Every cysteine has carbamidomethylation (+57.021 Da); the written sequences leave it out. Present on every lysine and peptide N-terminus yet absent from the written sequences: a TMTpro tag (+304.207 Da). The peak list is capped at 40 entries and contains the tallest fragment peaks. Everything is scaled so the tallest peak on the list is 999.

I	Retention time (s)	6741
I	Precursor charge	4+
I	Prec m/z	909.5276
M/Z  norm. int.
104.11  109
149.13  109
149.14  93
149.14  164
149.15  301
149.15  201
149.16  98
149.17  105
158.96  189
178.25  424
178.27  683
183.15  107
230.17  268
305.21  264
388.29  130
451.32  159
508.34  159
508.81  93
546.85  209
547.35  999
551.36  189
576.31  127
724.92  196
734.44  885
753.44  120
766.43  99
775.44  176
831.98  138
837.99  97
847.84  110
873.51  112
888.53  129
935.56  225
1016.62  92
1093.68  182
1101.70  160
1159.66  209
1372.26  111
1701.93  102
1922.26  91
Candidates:
* LKGADPEETILNAFKVFDPEGK 0.90
Chemical formula: C142[13C]28H272N30[15N]8O47
Calculated mass: 3634.0764 Da
Explained intensity: 43%
Bond coverage: 10 of 21
Species: Mus musculus
Ions assigned:
* 305.21 = tag ion
* 451.32 = y1
* 508.34 = y2
* 547.35 = b5++
* 724.92 = b8++
* 734.44 = y4
* 766.43 = b9-H2O++
* 775.44 = b9++
* 831.98 = b10++
* 837.99 = y9++
* 873.51 = y10++
* 888.53 = b11++
* 1093.68 = b5

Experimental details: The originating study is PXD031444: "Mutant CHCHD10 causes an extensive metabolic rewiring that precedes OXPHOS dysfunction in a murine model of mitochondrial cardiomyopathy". Organism of origin: Mus musculus. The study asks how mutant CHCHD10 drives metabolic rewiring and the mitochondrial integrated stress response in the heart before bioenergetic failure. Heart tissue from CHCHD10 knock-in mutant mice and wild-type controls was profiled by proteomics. Sample details: material: heart. The enzyme used for digestion was trypsin. MS2 spectra: HCD, acquired on Orbitrap Fusion Lumos.